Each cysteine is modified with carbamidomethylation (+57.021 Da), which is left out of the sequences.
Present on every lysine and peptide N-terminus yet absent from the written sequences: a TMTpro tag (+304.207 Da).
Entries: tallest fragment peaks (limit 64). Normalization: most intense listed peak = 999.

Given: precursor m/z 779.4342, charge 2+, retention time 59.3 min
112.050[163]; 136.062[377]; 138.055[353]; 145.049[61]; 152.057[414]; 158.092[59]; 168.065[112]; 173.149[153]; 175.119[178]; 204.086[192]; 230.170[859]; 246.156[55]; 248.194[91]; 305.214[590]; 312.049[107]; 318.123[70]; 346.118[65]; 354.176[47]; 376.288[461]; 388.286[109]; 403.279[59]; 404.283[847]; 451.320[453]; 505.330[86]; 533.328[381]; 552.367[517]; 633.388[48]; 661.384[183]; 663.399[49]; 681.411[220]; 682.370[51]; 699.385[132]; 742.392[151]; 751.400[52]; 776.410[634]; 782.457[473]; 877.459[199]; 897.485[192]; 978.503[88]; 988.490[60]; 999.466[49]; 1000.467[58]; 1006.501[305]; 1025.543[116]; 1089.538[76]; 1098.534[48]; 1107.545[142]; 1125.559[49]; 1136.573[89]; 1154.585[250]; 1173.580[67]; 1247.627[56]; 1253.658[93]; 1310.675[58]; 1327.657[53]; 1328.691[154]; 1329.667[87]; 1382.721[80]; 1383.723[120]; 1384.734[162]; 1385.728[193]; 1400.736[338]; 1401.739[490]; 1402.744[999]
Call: VEQDTETK (prob. 99%)
Monoisotopic mass: 1556.8543 Da
Explained intensity: 48%
Backbone bonds with an ion: 7 of 7
From protein: Insulin-like growth factor 2 mRNA-binding protein 1 (IGF2BP1, Q9NZI8)
Residues: 302-309
Protein's organism: Homo sapiens
Order taken from the database: none
Fragment annotation:
305.214,intact tag
376.288,a1
404.283,b1
451.320,y1
505.330,a2
533.328,b2
552.367,y2
633.388,a3
661.384,b3
663.399,y3-H2O
681.411,y3
776.410,b4
782.457,y4
877.459,b5
897.485,y5
978.503,a6
988.490,b6-H2O
1006.501,b6
1025.543,y6
1089.538,b7-H2O
1107.545,b7
1136.573,y7-H2O
1154.585,y7

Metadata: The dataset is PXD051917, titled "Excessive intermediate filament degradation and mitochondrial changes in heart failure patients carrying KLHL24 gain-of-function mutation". The sample material stems from Homo sapiens. The study asks how a gain-of-function mutation in the ubiquitin ligase adaptor KLHL24 causes heart failure. It compares patient-derived induced pluripotent stem cell cardiomyocytes carrying the mutation with gene-repaired isogenic controls by TMT proteomics, and patient left ventricle tissue with control tissue by label-free proteomics. The sample was digested using trypsin. MS/MS on Orbitrap Exploris 480, fragmentation by HCD.